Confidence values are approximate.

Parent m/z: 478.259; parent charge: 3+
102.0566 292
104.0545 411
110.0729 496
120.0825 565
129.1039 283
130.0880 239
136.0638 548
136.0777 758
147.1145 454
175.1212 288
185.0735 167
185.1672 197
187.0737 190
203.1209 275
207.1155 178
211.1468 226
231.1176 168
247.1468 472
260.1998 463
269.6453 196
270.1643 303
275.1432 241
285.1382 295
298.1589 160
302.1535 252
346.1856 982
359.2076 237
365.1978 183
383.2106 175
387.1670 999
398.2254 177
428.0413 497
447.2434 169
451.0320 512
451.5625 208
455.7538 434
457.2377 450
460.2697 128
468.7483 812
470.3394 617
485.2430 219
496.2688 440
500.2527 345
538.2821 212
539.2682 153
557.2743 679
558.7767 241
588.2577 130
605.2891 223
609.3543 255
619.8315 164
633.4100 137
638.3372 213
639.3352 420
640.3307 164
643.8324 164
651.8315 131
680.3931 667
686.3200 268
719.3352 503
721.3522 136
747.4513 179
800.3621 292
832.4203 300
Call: RDDLGENYPIIK (confident, 99%)
Mods: none
Elemental formula: C63H101N17O21
Matched intensity: 30%
Cleavages seen: 8 of 11
Neutral mass: 1431.755 Da
Ion assignments: imm(E) = 102.0566, y1-H2O = 129.1039, y1-NH3 = 130.0880, imm(Y) = 136.0777, y1 = 147.1145, y2 = 260.1998, b3 = 387.1670, y4 = 470.3394, b4 = 500.2527, b5-H2O = 539.2682, b5 = 557.2743, y5 = 633.4100, b11++ = 643.8324, b6 = 686.3200, y6 = 747.4513, b7 = 800.3621

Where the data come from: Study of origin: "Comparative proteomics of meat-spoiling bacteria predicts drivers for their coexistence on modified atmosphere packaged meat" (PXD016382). Peptides were generated by digestion with trypsin. Spectra from Q Exactive HF-X, fragmentation method HCD.